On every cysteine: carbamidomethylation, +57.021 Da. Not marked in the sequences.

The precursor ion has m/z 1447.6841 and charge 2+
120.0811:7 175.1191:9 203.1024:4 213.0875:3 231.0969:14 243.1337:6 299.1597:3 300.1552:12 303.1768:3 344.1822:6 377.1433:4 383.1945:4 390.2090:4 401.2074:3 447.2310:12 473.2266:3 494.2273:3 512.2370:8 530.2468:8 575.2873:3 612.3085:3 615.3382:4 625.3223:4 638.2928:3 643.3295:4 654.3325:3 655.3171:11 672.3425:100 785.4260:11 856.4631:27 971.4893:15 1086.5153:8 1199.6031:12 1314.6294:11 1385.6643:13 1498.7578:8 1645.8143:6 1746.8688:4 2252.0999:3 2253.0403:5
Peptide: TELEGIFNDETFLADLDDALPQGSQR [0.99]
Precursor error: -2.8 ppm | Share of listed intensity explained: 93% | Protein's organism: Proteus mirabilis | Stretches of unproven order: T1-E2, F7-E10
Peak annotations: y1 (175.1191), y2 (303.1768), y3 (390.2090), y4 (447.2310), y5 (575.2873), y6 (672.3425), y7 (785.4260), y8 (856.4631), y9 (971.4893), y10 (1086.5153), y11 (1199.6031), y12 (1314.6294), y13 (1385.6643), y14 (1498.7578), y15 (1645.8143), y16 (1746.8688), b2 (231.0969), b3 (344.1822), b4 (473.2266), b5 (530.2468), b6 (643.3295), y6-H2O (654.3325), y6-NH3 (655.3171), b2-H2O (213.0875), b5-H2O (512.2370), b6-H2O (625.3223), a2 (203.1024), a6 (615.3382), EL internal (243.1337), LEG internal (300.1552), FND internal (377.1433), immonium F (120.0811)

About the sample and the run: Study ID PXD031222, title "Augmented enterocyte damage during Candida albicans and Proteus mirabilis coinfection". Organisms in this study: Candida albicans and Proteus mirabilis HI4320. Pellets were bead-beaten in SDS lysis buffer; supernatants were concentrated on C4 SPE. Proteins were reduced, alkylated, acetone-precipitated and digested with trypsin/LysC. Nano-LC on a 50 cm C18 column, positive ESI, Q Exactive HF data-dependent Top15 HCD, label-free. The sample: strain: HI4320; medium: KBM cell culture medium; treatment: none (unconditioned medium); time: 5 h. Peptides were produced with trypsin as the protease. Data acquired on Q Exactive HF.